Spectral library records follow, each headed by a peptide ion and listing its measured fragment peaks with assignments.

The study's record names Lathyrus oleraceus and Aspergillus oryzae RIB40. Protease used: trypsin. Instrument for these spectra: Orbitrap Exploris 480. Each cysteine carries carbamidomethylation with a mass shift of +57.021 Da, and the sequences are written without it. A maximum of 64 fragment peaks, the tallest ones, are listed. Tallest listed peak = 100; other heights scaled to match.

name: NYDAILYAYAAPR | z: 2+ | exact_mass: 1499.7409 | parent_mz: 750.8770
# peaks
136.076(41) imm(Y)
161.164(33)
176.620(24)
200.140(41)
278.115(43) b2+
288.547(26)
348.473(26)
393.140(30) b3+
397.212(29) y4-NH3+
418.247(24)
438.111(27)
464.174(36) b4+
543.316(100)
648.354(34) y6+
653.409(35)
811.410(82) y7+
924.489(85) y8+
926.413(36)
1037.569(34) y9+
1108.619(44) y10+
1223.658(32) y11+
1316.244(36)
1503.054(33)
Probability correct: 99%

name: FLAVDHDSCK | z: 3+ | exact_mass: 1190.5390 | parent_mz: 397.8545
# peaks
120.081(100) imm(F)
129.102(28) y1-H2O+
130.087(8) y1-NH3+
133.062(8)
136.077(7)
143.118(11)
147.113(8) y1+
157.061(11)
166.087(21)
171.113(4)
173.129(4)
175.119(7)
184.073(5)
185.056(21)
191.118(6)
202.084(5)
230.077(15)
233.164(12) a2+
235.109(8)
251.066(4)
252.072(30)
272.136(4)
281.114(9)
307.146(25) y2+
309.137(12)
309.632(5)
323.138(4)
333.650(10)
341.155(11)
349.143(5)
357.644(12)
360.155(8)
366.652(14)
381.149(13) y6++
383.171(4)
389.185(8)
394.180(3) y3+
401.179(9)
422.172(6) y7-NH3++
430.682(6) y7++
437.215(14)
466.199(11) y8++
469.219(4)
480.188(5)
481.169(5)
488.250(6)
498.196(13)
515.224(11)
522.743(4) y9++
548.250(10)
566.258(43)
569.239(11)
576.314(8)
595.213(5)
613.217(13)
630.257(7)
645.271(4)
646.263(11) y5+
648.273(5)
663.275(21)
666.293(48)
680.301(29)
681.296(11)
761.299(10) y6+
Probability correct: 99%

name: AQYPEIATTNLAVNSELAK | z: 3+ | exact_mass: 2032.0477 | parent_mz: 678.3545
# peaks
120.081(9)
129.067(6)
129.103(7) y1-H2O+
130.087(6) y1-NH3+
136.076(17) imm(Y)
147.113(10) y1+
159.092(8)
166.051(7)
166.086(9)
173.092(9) AT internal
183.077(30) b2-NH3+
200.103(100) b2+
200.137(9)
202.083(6) NS internal
213.160(6)
216.099(7) TN internal
218.150(13) y2+
227.103(28) PE internal
237.123(9)
242.150(11)
244.131(10)
272.124(96)
294.145(6)
301.115(9)
329.145(14)
331.233(12) y3+
340.186(19) PEI internal
357.213(19)
363.165(16) b3+
368.194(8)
385.210(23)
390.166(8) YPE internal
396.187(19)
400.183(26)
407.230(17) y8-H2O++
411.222(14) PEIA internal
414.237(6)
442.230(12)
468.249(8)
470.233(6)
485.272(21)
495.259(11)
512.270(5) PEIAT internal
513.268(24)
547.307(25) y5+
574.292(6)
589.267(6) b5+
661.359(47) y6+
702.348(19) b6+
727.369(6)
760.420(65) y7+
773.381(13) b7+
774.406(11)
831.458(75) y8+
840.446(7)
874.435(6) b8+
944.540(17) y9+
1052.488(5)
1058.591(15) y10+
1089.519(9) b10+
1159.628(12) y11+
1260.679(7) y12+
1261.698(6)
1331.731(8) y13+
Probability correct: 99%